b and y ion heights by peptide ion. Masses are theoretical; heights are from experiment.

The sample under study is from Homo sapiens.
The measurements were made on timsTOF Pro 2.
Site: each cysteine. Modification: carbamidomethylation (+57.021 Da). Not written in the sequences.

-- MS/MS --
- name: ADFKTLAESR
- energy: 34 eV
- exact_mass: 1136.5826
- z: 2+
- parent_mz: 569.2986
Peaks
462.231,737 [y4+]
462.235,999 [b4+]
563.282,536 [b5+]
575.315,919 [y5+]
676.362,721 [y6+]
676.366,604 [b6+]

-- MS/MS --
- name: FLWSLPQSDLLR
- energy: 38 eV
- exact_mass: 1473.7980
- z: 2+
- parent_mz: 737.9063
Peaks
261.160,510 [b2+]
401.287,637 [y3+]
447.239,473 [b3+]
534.271,970 [b4+]
603.346,785 [y5+]
647.355,551 [b5+]
731.405,251 [y6+]
828.457,880 [y7+]
941.541,411 [y8+]
1028.573,592 [y9+]
1214.653,999 [y10+]

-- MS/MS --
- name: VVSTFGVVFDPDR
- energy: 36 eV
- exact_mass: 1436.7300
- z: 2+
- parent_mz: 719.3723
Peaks
387.199,999 [y3+]
591.314,492 [b6+]
649.294,741 [y5+]
748.362,673 [y6+]
847.431,682 [y7+]
904.452,517 [y8+]
936.519,288 [b9+]
1051.521,327 [y9+]

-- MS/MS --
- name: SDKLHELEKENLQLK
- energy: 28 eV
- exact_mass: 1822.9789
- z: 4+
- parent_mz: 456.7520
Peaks
388.255,676 [y3+]
436.764,989 [y7++]
444.245,119 [b4+]
476.740,790 [b8++]
501.340,842 [y4+]
581.304,547 [b5+]
605.309,999 [b10++]
615.382,461 [y5+]
622.348,542 [y10++]
662.331,766 [b11++]
690.878,685 [y11++]
710.347,628 [b6+]
744.425,347 [y6+]
782.902,761 [b13++]
872.520,561 [y7+]
952.473,323 [b8+]
1001.563,304 [y8+]
1243.689,314 [y10+]

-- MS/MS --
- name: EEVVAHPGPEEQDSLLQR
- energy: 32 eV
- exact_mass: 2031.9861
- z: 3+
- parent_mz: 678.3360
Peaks
430.235,522 [y7++]
607.804,600 [y10++]
616.378,345 [y5+]
665.325,325 [b6+]
684.841,699 [y12++]
731.405,378 [y6+]
753.371,526 [y13++]
838.424,999 [y15++]
859.463,411 [y7+]
887.958,485 [y16++]
1368.675,333 [y12+]

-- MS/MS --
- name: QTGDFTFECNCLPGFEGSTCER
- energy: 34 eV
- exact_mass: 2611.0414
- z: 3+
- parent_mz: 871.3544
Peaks
402.162,200 [b4+]
464.192,214 [y3+]
549.230,188 [b5+]
565.240,120 [y4+]
570.243,999 [y10++]
626.785,282 [y11++]
650.278,137 [b6+]
652.272,175 [y5+]
709.293,168 [y6+]
797.346,204 [b7+]
838.336,251 [y7+]
981.893,226 [y16++]
985.404,181 [y8+]
1042.426,80 [y9+]
1086.420,99 [b9+]
1139.479,202 [y10+]
1200.463,84 [b10+]
1360.493,96 [b11+]
1473.577,175 [b12+]

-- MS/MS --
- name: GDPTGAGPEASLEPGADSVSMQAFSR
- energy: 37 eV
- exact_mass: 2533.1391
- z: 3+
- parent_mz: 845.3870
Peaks
428.178,454 [b5+]
480.257,614 [y4+]
499.215,390 [b6+]
556.236,926 [b7+]
608.315,362 [y5+]
676.817,999 [y13++]
739.356,568 [y6+]
826.388,706 [y7+]
853.369,605 [b10+]
925.456,431 [y8+]
1012.488,371 [y9+]
1127.515,275 [y10+]
1182.527,628 [b13+]
1255.574,307 [y12+]
1352.626,293 [y13+]